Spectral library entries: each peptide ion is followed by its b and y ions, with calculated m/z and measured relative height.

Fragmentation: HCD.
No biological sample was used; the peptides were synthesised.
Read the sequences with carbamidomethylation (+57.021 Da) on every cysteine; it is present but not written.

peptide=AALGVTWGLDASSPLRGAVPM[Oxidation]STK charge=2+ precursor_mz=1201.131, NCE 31
143.081 | 1 "b2",
147.113 | 4 "y1",
248.160 | 4 "y2",
256.166 | 3 "b3",
313.187 | 26 "b4",
335.193 | 13 "y3",
412.255 | 13 "b5",
482.228 | 3 "y4",
513.303 | 10 "b6",
579.281 | 100 "y5",
678.349 | 5 "y6",
699.382 | 5 "b7",
709.377 | 4 "y14++",
756.404 | 5 "b8",
806.408 | 5 "y8",
823.433 | 3 "y16++",
851.943 | 5 "y17++",
869.488 | 4 "b9",
944.983 | 10 "y18++",
962.509 | 3 "y9",
984.515 | 8 "b10",
995.507 | 17 "y19++",
1045.041 | 3 "y20++",
1055.552 | 3 "b11",
1073.552 | 6 "y21++",
1130.094 | 8 "y22++",
1165.612 | 1 "y23++",
1172.646 | 13 "y11",
1259.678 | 6 "y12",
1346.710 | 8 "y13",
1417.747 | 17 "y14",
1532.774 | 12 "y15",
1595.854 | 3 "b16",
1645.858 | 5 "y16",
1652.875 | 3 "b17",
1702.879 | 17 "y17",
1723.913 | 4 "b18",
1822.981 | 36 "b19",
1888.959 | 6 "y18",
1990.006 | 6 "y19"

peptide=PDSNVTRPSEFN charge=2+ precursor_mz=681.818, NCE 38
133.061 | 49 "y1",
213.087 | 100 "b2",
280.129 | 20 "y2",
300.119 | 35 "b3",
385.693 | 3 "b7++",
409.172 | 2 "y3",
414.162 | 35 "b4",
434.220 | 1 "b8++",
477.736 | 2 "b9++",
496.204 | 5 "y4",
513.230 | 12 "b5",
542.257 | 8 "b10++",
593.257 | 24 "y5",
614.278 | 2 "b6",
615.791 | 1 "b11++",
749.358 | 14 "y6",
770.379 | 16 "b7",
850.405 | 58 "y7",
949.474 | 23 "y8",
954.464 | 2 "b9",
1063.517 | 16 "y9",
1083.506 | 21 "b10",
1150.549 | 49 "y10",
1230.575 | 5 "b11",
1265.576 | 38 "y11"

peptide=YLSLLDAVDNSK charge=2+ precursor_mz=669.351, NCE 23
147.113 | 1 "y1",
234.145 | 4 "y2",
277.155 | 80 "b2",
348.188 | 7 "y3",
364.187 | 29 "b3",
463.215 | 20 "y4",
477.271 | 17 "b4",
531.277 | 10 "y10++",
562.283 | 13 "y5",
587.819 | 4 "y11++",
590.355 | 16 "b5",
633.320 | 19 "y6",
705.382 | 7 "b6",
748.347 | 67 "y7",
776.419 | 6 "b7",
861.431 | 51 "y8",
875.487 | 3 "b8",
974.515 | 17 "y9",
1061.547 | 100 "y10",
1174.631 | 3 "y11"

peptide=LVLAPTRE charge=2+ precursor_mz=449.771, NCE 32
213.160 | 34 "b2",
251.635 | 14 "y4++",
304.162 | 1 "y2",
326.244 | 6 "b3",
405.209 | 2 "y3",
502.262 | 47 "y4",
573.299 | 36 "y5",
686.383 | 100 "y6",
785.452 | 6 "y7"

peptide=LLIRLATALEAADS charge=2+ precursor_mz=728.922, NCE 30
106.050 | 12 "y1",
221.077 | 47 "y2",
227.175 | 18 "b2",
292.114 | 11 "y3",
363.151 | 15 "y4",
391.268 | 4 "b7++",
426.787 | 28 "b8++",
483.329 | 27 "b9++",
492.194 | 5 "y5",
496.361 | 10 "b4",
547.850 | 57 "b10++",
583.369 | 14 "b11++",
609.445 | 5 "b5",
680.482 | 28 "b6",
781.529 | 26 "b7",
852.567 | 100 "b8",
965.651 | 82 "b9",
1094.693 | 77 "b10",
1165.730 | 33 "b11",
1230.669 | 6 "y12",
1236.767 | 22 "b12"

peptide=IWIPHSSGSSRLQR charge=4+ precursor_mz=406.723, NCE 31
175.119 | 10 "y1",
300.171 | 8 "b2",
372.195 | 33 "y10+++",
402.228 | 3 "y7++",
404.546 | 47 "y11+++",
416.262 | 2 "y3",
445.744 | 11 "y8++",
489.260 | 59 "y9++",
557.789 | 33 "y10++",
606.316 | 100 "y11++",
977.512 | 2 "y9"

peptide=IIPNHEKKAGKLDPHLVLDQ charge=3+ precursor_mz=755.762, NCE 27
147.076 | 45 "y1",
227.175 | 27 "b2",
262.103 | 29 "y2",
375.187 | 14 "y3",
474.256 | 6 "y4",
587.340 | 4 "y5",
608.862 | 4 "b11++",
722.917 | 63 "b13++",
821.452 | 63 "y7",
832.468 | 8 "b7",
839.973 | 10 "b15++",
896.515 | 14 "b16++",
914.507 | 10 "y16++",
936.479 | 6 "y8",
946.049 | 22 "b17++",
971.529 | 6 "y17++",
1002.591 | 8 "b18++",
1020.055 | 100 "y18++",
1049.563 | 4 "y9",
1060.105 | 10 "b19++"

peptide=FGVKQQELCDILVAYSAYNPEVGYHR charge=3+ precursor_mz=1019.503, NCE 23
175.119 | 20 "y1",
532.263 | 40 "y4",
603.285 | 40 "b10++",
659.827 | 40 "b11++",
716.369 | 40 "b12++",
765.903 | 20 "b13++",
801.421 | 20 "b14++",
857.426 | 100 "y7",
971.469 | 60 "y8",
1134.533 | 60 "y9",
1205.562 | 40 "b10",
1292.602 | 40 "y11",
1455.665 | 40 "y12",
1526.702 | 20 "y13"

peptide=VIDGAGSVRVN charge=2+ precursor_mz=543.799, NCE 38
133.061 | 8 "y1",
213.160 | 24 "b2",
232.129 | 2 "y2",
328.187 | 7 "b3",
385.208 | 2 "b4",
388.230 | 5 "y3",
487.299 | 6 "y4",
574.331 | 8 "y5",
631.352 | 44 "y6",
702.389 | 11 "y7",
759.411 | 61 "y8",
855.468 | 2 "b9",
874.438 | 100 "y9",
987.522 | 7 "y10"

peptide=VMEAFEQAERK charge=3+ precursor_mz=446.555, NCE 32
147.113 | 11 "y1",
231.116 | 24 "b2",
303.214 | 31 "y2",
316.180 | 8 "y5++",
360.159 | 3 "b3",
380.701 | 19 "y6++",
431.196 | 2 "b4",
432.257 | 22 "y3",
454.235 | 49 "y7++",
489.754 | 44 "y8++",
503.294 | 69 "y4",
554.275 | 47 "y9++",
619.795 | 34 "y10++",
631.352 | 83 "y5",
760.395 | 100 "y6",
907.463 | 67 "y7",
978.500 | 59 "y8",
1107.543 | 15 "y9"

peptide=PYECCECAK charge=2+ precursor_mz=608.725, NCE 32
147.113 | 9 "y1",
218.150 | 8 "y2",
261.123 | 36 "b2",
378.181 | 20 "y3",
390.166 | 14 "b3",
414.146 | 3 "y6++",
478.667 | 1 "y7++",
507.223 | 10 "y4",
550.197 | 6 "b4",
560.199 | 6 "y8++",
667.254 | 19 "y5",
710.227 | 3 "b5",
827.284 | 53 "y6",
839.270 | 5 "b6",
956.327 | 100 "y7",
999.300 | 3 "b7",
1070.338 | 2 "b8",
1119.390 | 74 "y8"